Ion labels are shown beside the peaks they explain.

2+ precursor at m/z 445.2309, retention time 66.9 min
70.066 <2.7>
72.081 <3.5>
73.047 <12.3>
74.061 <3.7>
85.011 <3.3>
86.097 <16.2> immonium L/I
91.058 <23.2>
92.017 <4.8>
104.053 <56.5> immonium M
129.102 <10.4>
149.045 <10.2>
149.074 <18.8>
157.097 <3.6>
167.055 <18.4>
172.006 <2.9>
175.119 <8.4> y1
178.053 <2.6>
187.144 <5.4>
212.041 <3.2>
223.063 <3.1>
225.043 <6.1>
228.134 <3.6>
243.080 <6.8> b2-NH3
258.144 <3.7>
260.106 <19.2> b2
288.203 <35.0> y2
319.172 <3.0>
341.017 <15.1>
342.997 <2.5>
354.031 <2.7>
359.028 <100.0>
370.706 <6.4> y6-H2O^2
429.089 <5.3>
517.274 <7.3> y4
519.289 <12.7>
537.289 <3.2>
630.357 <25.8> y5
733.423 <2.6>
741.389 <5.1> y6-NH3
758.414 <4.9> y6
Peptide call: MQLNDLR [0.99]
Mods: none; Elemental formula: C36H64N12O12S; Calculated monoisotopic mass: 888.4487 Da; Mass error: -1.7 ppm; Backbone bonds with an ion: 5 of 6; From protein: Large ribosomal subunit protein uL15 (rplO, Q9HWF4); Position in protein: 1-7; Residues the ladder does not order: N4-D5

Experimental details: The sample comes from Pseudomonas aeruginosa PAO1. Sample conditions: strain: PAO1; material: cell lysate; medium: iron-starvation medium. The protein sample was treated with trypsin for digestion. Mass spectrometer: Q Exactive.